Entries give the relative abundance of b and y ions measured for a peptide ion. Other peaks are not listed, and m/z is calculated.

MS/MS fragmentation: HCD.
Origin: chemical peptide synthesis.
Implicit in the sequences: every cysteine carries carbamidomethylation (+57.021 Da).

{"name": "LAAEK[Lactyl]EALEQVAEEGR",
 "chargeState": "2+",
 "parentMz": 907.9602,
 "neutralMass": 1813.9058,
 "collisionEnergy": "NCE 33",
 "data": [
  {"mz": 175.119, "I": 1520, "assignment": "y1"},
  {"mz": 185.128, "I": 2998, "assignment": "b2"},
  {"mz": 232.140, "I": 2590, "assignment": "y2"},
  {"mz": 256.166, "I": 2172, "assignment": "b3"},
  {"mz": 361.183, "I": 2174, "assignment": "y3"},
  {"mz": 385.208, "I": 978, "assignment": "b4"},
  {"mz": 490.226, "I": 2244, "assignment": "y4"},
  {"mz": 561.263, "I": 4089, "assignment": "y5"},
  {"mz": 585.324, "I": 795, "assignment": "b5"},
  {"mz": 660.331, "I": 2181, "assignment": "y6"},
  {"mz": 714.367, "I": 1029, "assignment": "b6"},
  {"mz": 785.404, "I": 1317, "assignment": "b7"},
  {"mz": 788.390, "I": 3645, "assignment": "y7"},
  {"mz": 898.488, "I": 359, "assignment": "b8"},
  {"mz": 917.432, "I": 6846, "assignment": "y8"},
  {"mz": 1027.531, "I": 666, "assignment": "b9"},
  {"mz": 1030.516, "I": 5615, "assignment": "y9"},
  {"mz": 1101.553, "I": 10000, "assignment": "y10"},
  {"mz": 1230.596, "I": 8618, "assignment": "y11"},
  {"mz": 1430.712, "I": 4395, "assignment": "y12"},
  {"mz": 1559.755, "I": 1098, "assignment": "y13"},
  {"mz": 1630.792, "I": 627, "assignment": "y14"}
]}

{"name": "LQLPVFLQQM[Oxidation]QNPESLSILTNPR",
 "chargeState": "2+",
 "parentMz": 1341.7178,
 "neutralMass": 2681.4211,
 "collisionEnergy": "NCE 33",
 "data": [
  {"mz": 175.119, "I": 10000, "assignment": "y1"},
  {"mz": 242.150, "I": 6045, "assignment": "b2"},
  {"mz": 272.172, "I": 5010, "assignment": "y2"},
  {"mz": 355.234, "I": 4031, "assignment": "b3"},
  {"mz": 487.262, "I": 4099, "assignment": "y4"},
  {"mz": 600.346, "I": 5947, "assignment": "y5"},
  {"mz": 800.462, "I": 4456, "assignment": "y7"},
  {"mz": 1000.579, "I": 3772, "assignment": "y9"},
  {"mz": 1226.674, "I": 8711, "assignment": "y11"},
  {"mz": 1340.717, "I": 4175, "assignment": "y12"}
]}

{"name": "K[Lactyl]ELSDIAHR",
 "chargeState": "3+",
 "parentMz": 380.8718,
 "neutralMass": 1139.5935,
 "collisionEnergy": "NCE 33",
 "data": [
  {"mz": 156.593, "I": 660, "assignment": "y2++"},
  {"mz": 175.119, "I": 10000, "assignment": "y1"},
  {"mz": 192.111, "I": 333, "assignment": "y3++"},
  {"mz": 222.129, "I": 456, "assignment": "b3++"},
  {"mz": 312.178, "I": 3738, "assignment": "y2"},
  {"mz": 330.166, "I": 3875, "assignment": "b2"},
  {"mz": 349.683, "I": 371, "assignment": "y6++"},
  {"mz": 383.215, "I": 8447, "assignment": "y3"},
  {"mz": 443.250, "I": 1902, "assignment": "b3"},
  {"mz": 496.299, "I": 3120, "assignment": "y4"},
  {"mz": 611.326, "I": 1802, "assignment": "y5"},
  {"mz": 645.309, "I": 756, "assignment": "b5"},
  {"mz": 698.358, "I": 3452, "assignment": "y6"}
]}

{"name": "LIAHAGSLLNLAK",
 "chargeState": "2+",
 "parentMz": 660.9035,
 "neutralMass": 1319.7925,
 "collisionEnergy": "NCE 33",
 "data": [
  {"mz": 147.113, "I": 3491, "assignment": "y1"},
  {"mz": 218.150, "I": 3015, "assignment": "y2"},
  {"mz": 227.175, "I": 2905, "assignment": "b2"},
  {"mz": 298.213, "I": 589, "assignment": "b3"},
  {"mz": 331.234, "I": 1226, "assignment": "y3"},
  {"mz": 382.227, "I": 323, "assignment": "b8++"},
  {"mz": 435.271, "I": 2297, "assignment": "b4"},
  {"mz": 445.277, "I": 1432, "assignment": "y4"},
  {"mz": 495.790, "I": 1040, "assignment": "b10++"},
  {"mz": 506.309, "I": 1979, "assignment": "b5"},
  {"mz": 512.301, "I": 7607, "assignment": "y10++"},
  {"mz": 547.819, "I": 5029, "assignment": "y11++"},
  {"mz": 558.361, "I": 955, "assignment": "y5"},
  {"mz": 563.330, "I": 484, "assignment": "b6"},
  {"mz": 604.362, "I": 911, "assignment": "y12++"},
  {"mz": 650.362, "I": 1255, "assignment": "b7"},
  {"mz": 671.445, "I": 409, "assignment": "y6"},
  {"mz": 758.477, "I": 840, "assignment": "y7"},
  {"mz": 763.446, "I": 2012, "assignment": "b8"},
  {"mz": 815.499, "I": 6562, "assignment": "y8"},
  {"mz": 876.530, "I": 2668, "assignment": "b9"},
  {"mz": 886.536, "I": 10000, "assignment": "y9"},
  {"mz": 990.573, "I": 4695, "assignment": "b10"},
  {"mz": 1023.595, "I": 2212, "assignment": "y10"},
  {"mz": 1094.632, "I": 3813, "assignment": "y11"},
  {"mz": 1103.657, "I": 1326, "assignment": "b11"},
  {"mz": 1174.694, "I": 835, "assignment": "b12"}
]}

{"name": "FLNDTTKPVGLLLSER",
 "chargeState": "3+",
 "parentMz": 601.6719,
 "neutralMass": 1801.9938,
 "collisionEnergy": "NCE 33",
 "data": [
  {"mz": 175.119, "I": 10000, "assignment": "y1"},
  {"mz": 261.160, "I": 3210, "assignment": "b2"},
  {"mz": 375.203, "I": 1029, "assignment": "b3"},
  {"mz": 391.194, "I": 2944, "assignment": "y3"},
  {"mz": 504.278, "I": 2595, "assignment": "y4"},
  {"mz": 617.362, "I": 2529, "assignment": "y5"},
  {"mz": 730.446, "I": 1522, "assignment": "y6"},
  {"mz": 787.467, "I": 922, "assignment": "y7"},
  {"mz": 983.588, "I": 7305, "assignment": "y9"}
]}

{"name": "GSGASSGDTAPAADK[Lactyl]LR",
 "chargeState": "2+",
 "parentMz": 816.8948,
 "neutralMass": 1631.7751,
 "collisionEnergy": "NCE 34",
 "data": [
  {"mz": 175.119, "I": 9253, "assignment": "y1"},
  {"mz": 273.119, "I": 1007, "assignment": "b4"},
  {"mz": 488.319, "I": 1470, "assignment": "y3"},
  {"mz": 603.346, "I": 892, "assignment": "y4"},
  {"mz": 788.384, "I": 1680, "assignment": "y16++"},
  {"mz": 842.473, "I": 10000, "assignment": "y7"},
  {"mz": 913.510, "I": 2627, "assignment": "y8"},
  {"mz": 1014.558, "I": 3496, "assignment": "y9"},
  {"mz": 1129.585, "I": 1559, "assignment": "y10"},
  {"mz": 1186.606, "I": 3430, "assignment": "y11"},
  {"mz": 1273.638, "I": 2479, "assignment": "y12"},
  {"mz": 1360.670, "I": 1830, "assignment": "y13"}
]}